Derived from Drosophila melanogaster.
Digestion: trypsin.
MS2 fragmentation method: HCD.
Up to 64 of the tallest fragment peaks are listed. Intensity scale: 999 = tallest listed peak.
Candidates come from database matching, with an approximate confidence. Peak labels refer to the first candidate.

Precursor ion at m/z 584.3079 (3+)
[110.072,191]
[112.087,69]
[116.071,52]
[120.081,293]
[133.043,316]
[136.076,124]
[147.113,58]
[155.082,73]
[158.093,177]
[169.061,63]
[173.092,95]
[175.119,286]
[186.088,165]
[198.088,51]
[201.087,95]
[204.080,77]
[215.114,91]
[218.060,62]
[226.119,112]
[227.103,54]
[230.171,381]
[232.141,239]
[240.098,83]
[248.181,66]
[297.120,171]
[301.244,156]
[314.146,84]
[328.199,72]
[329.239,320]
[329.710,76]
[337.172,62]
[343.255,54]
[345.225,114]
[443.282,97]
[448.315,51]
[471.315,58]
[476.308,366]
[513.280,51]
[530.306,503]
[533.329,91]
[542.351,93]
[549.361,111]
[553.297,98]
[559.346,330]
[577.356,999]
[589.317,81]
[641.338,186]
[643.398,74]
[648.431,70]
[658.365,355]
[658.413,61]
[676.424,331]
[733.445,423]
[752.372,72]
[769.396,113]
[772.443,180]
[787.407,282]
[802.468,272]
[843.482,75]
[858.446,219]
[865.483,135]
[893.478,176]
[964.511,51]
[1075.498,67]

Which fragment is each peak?
175.12 = y1 +R, 232.14 = y2 +G, 345.23 = y3 +L, 530.31 = y5 +GQ, 658.37 = y6 +Q, 787.41 = y7 +E, 858.45 = y8 +A, 1075.50 = y10 +GC[Carbamidomethyl], 329.24 = b1 +[TMT6plex]-V, 476.31 = b2 +F, 577.36 = b3 +T, 676.42 = b4 +V, 733.45 = b5 +G, 893.48 = b6 +C[Carbamidomethyl], 964.51 = b7 +A, 158.09 = y1-NH3, 215.11 = y2-NH3, 328.20 = y3-NH3, 513.28 = y5-NH3, 641.34 = y6-NH3, 769.40 = y7-H2O, 559.35 = b3-H2O, 658.41 = b4-H2O, 301.24 = a1, 448.32 = a2, 549.36 = a3, 648.43 = a4, 865.48 = a6, 173.09 = int(AE-CO), 186.09 = int(QG), 201.09 = int(AE), 218.06 = int(GC[Carbamidomethyl]), 314.15 = int(QGQ), 112.09 = immonium R-NH3, 120.08 = immonium F, 133.04 = immonium C(cam), 230.17 = tag ion

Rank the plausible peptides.
1) [TMT6plex]-VFTVGC[Carbamidomethyl]AEQGQLGR | 99%

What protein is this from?
Regulator of chromosome condensation (Rcc1, P25171), residues 199 to 212.

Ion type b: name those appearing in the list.
b1, b2, b3, b4, b5, b6 and b7.

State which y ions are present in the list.
y1, y2, y3, y5, y6, y7, y8 and y10.

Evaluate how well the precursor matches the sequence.
With a calculated m/z of 584.3084, the error comes to -0.9 ppm.